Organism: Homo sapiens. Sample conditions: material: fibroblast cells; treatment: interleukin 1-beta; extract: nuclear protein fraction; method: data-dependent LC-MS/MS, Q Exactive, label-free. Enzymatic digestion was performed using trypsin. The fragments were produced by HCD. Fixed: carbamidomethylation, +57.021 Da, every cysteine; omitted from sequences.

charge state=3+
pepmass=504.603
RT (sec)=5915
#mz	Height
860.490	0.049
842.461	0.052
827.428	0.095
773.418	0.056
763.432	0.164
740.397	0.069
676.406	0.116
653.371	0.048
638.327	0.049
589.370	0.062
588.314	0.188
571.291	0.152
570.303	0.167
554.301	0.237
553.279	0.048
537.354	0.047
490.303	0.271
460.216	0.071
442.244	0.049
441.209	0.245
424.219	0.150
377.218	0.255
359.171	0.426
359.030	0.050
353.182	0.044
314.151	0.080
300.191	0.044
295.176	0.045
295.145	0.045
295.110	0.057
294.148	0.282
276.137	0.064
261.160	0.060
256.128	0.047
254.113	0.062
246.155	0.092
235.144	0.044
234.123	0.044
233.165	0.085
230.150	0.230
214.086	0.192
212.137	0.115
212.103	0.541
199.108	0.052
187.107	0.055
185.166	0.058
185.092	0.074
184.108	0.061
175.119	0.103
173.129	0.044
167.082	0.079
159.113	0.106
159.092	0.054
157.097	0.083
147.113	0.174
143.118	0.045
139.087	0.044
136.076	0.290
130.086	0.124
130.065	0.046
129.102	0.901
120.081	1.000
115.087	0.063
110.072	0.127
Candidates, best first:
1. KTPNFPSSVLFM(ox)K - firm
Mods: oxidation on M12 | Share of listed intensity explained: 61% | Backbone bonds with an ion: 8 of 12 | Source protein: Myoferlin (MYOF, Q9NZM1) | Location: 1348-1360 | Protein's organism: Homo sapiens | Stretches of unproven order: K1-T2, P3-F5, L10-F11
Labelled peaks:
mz,ion
147.113,y1
294.148,y2
554.301,y4
653.371,y5
740.397,y6
827.428,y7
230.150,b2
588.314,b5
129.102,y1-H2O
130.086,y1-NH3
276.137,y2-H2O
377.218,y3-CH4SO
490.303,y4-CH4SO
589.370,y5-CH4SO
676.406,y6-CH4SO
763.432,y7-CH4SO
860.490,y8-CH4SO
212.137,b2-H2O
424.219,b4-NH3
570.303,b5-H2O
571.291,b5-NH3
300.191,internal-SVL
359.171,internal-PNF
460.216,internal-TPNF
120.081,imm F